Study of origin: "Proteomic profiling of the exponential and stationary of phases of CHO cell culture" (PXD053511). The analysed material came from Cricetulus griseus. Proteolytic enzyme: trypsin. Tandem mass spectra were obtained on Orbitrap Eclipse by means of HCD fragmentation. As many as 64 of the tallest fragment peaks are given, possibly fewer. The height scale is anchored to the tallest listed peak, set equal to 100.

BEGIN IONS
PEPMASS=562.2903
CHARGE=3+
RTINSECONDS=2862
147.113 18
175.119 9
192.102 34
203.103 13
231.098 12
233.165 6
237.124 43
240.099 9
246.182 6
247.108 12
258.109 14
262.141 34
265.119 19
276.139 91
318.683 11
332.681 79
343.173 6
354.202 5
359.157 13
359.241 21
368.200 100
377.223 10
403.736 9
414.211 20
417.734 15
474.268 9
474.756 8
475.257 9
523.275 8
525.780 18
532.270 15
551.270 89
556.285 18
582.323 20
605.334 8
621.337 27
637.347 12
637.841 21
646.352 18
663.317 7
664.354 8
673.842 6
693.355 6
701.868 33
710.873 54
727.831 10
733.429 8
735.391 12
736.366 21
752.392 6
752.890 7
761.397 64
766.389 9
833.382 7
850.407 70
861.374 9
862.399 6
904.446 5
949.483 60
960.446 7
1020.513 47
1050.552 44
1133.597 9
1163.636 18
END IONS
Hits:
1. YTEQITSEKLDMVK, probability 99%
Elemental formula: C73H121N17O26S | Backbone bonds with an ion: 11 of 13 | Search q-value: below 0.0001 | Observed mass: 1683.849 Da
Peak labels: 147.113: y1 +K; 246.182: y2 +V; 377.223: y3 +M; 605.334: y5 +LD; 733.429: y6 +K; 475.257: y8^2+ +SE; 1050.552: y9 +T; 525.780: y9^2+; 1163.636: y10 +I; 582.323: y10^2+; 646.352: y11^2+ +Q; 710.873: y12^2+ +E; 761.397: y13^2+ +T; 265.119: b2 +YT; 637.347: y11-H2O^2+; 637.841: y11-NH3^2+; 701.868: y12-H2O^2+; 752.392: y13-H2O^2+; 752.890: y13-NH3^2+; 247.108: b2-H2O; 237.124: a2; 556.285: precursor-H2O^3+; 359.157: int. TEQ
Probable co-eluting peptide: RGEAHLAVNDFDLAR, 3+, precursor 561.96. Ions: 175.119: y1; 343.173: b3; 359.241: y3; 414.211: b4; 474.268: y4; 551.270: b5; 621.337: y5; 664.354: b6; 735.391: b7; 736.366: y6; 850.407: y7; 949.483: y8; 1020.513: y9; 1133.597: y10